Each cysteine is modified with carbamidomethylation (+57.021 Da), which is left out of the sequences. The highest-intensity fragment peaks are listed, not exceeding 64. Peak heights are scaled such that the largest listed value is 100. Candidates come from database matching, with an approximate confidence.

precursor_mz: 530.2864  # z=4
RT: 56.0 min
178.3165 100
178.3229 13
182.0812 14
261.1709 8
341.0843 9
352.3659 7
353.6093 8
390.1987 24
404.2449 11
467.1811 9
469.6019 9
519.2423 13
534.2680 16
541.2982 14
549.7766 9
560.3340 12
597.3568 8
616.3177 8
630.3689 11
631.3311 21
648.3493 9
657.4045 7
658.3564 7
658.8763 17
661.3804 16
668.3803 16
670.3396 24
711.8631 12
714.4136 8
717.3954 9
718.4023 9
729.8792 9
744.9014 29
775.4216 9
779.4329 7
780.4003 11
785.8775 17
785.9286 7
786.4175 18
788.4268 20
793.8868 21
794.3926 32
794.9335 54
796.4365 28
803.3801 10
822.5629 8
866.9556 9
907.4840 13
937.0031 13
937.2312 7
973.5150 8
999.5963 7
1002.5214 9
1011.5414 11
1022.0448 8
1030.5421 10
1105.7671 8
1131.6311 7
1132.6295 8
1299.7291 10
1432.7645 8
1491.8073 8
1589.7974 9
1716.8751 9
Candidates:
1) VMRVGTGGIVGSKGDGIPDRF	0.99
Mods: none
Formula: C91H152N28O28S
Precursor error: +5.3 ppm
Matched intensity: 26%
Organism: Homo sapiens
Order not shown by the fragments: V1-R3, V4-G5, V10-S12, D15-G16, P18-D19, R20-F21
Fragment annotation: c3 at 404.2449; y4 at 534.2680; c5 at 560.3340; z12(2+) at 616.3177; c13(2+) at 630.3689; z5 at 631.3311; c14(2+) at 658.8763; c6 at 661.3804; c7-1 at 717.3954; c7 at 718.4023; z15(2+) at 729.8792; c16(2+) at 744.9014; c8 at 775.4216; z16(2+) at 780.4003; z7 at 803.3801; c19(2+) at 907.4840; c12 at 1131.6311; c12 13C at 1132.6295; b14 at 1299.7291

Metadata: Sample from Homo sapiens. Sample conditions: method: Orbitrap Fusion Lumos, chymotrypsin digest, EThcD. Digested with chymotrypsin. Fragmentation by EThcD.